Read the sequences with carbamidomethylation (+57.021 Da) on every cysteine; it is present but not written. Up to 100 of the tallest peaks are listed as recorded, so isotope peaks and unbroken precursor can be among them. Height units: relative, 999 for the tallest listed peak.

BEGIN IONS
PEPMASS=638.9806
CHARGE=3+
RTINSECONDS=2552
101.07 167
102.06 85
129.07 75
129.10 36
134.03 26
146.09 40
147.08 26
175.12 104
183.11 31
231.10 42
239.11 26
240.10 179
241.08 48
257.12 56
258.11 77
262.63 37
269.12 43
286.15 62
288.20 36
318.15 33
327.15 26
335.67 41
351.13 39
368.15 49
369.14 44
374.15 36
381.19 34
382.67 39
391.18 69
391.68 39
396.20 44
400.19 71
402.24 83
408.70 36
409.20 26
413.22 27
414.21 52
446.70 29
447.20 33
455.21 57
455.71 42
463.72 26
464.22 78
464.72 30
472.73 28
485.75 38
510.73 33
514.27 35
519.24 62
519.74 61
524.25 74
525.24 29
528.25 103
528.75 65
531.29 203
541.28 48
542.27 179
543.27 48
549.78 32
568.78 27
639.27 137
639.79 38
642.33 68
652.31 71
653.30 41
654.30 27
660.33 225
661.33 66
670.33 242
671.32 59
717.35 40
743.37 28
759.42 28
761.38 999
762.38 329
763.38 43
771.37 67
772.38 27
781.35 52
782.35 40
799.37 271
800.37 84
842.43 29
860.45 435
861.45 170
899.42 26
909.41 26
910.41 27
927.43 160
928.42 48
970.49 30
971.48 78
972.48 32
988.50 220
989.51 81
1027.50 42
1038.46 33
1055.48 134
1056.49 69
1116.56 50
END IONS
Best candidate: ERQQQEQQVTEENLR - very strong
Calculated mass: 1913.9191 Da; Cleavages seen: 13 of 14; Protein match: Plasmalemma vesicle-associated protein (Plvap, Q91VC4); Organism: Mus musculus; Order not shown by the fragments: E1-R2
Labelled peaks: 101.07 (Imm-Q), 102.06 (a1+), 175.12 (y1+), 231.10 (int. TE), 240.10 (int. QE-H2O), 257.12 (int. QQ), 258.11 (int. QE), 262.63 (b4-H2O++), 269.12 (b2-NH3+), 286.15 (b2+), 288.20 (y2+), 327.15 (b5-NH3++), 335.67 (b5++), 381.19 (y6++), 391.18 (b6-H2O++), 396.20 (b3-H2O+), 400.19 (b6++), 402.24 (y3+), 413.22 (int. RQQ), 414.21 (b3+), 455.21 (b7-H2O++), 464.22 (b7++), 464.72 (b7++ isotope), 485.75 (y8-H2O++), 514.27 (a4+), 519.24 (b8-H2O++), 519.74 (b8-NH3++), 524.25 (b4-H2O+), 525.24 (b4-NH3+), 528.25 (b8++), 531.29 (y4+), 542.27 (b4+), 543.27 (b4+ isotope), 549.78 (y9-H2O++), 568.78 (b9-H2O++), 642.33 (a5+), 652.31 (b5-H2O+), 653.30 (b5-NH3+), 660.33 (y5+), 661.33 (y5+ isotope), 670.33 (b5+), 671.32 (b5+ isotope), 743.37 (y6-H2O+), 761.38 (y6+), 762.38 (y6+ isotope), 763.38 (y6+ 2nd isotope), 771.37 (a6+), 772.38 (a6+ isotope), 781.35 (b6-H2O+), 799.37 (b6+), 800.37 (b6+ isotope), 842.43 (y7-H2O+), 860.45 (y7+), 861.45 (y7+ isotope), 909.41 (b7-H2O+), 910.41 (b7-NH3+), 927.43 (b7+), 928.42 (b7+ isotope), 970.49 (y8-H2O+), 971.48 (y8-NH3+), 972.48 (y8-NH3+ isotope), 988.50 (y8+), 989.51 (y8+ isotope), 1038.46 (b8-NH3+), 1055.48 (b8+), 1056.49 (b8+ isotope), 1116.56 (y9+)

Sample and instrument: The material is from Mus musculus. Sample conditions: genotype: wild type; material: lung; extract: integral membrane fraction (carbonate-extracted); time: adult. For digestion, trypsin was used.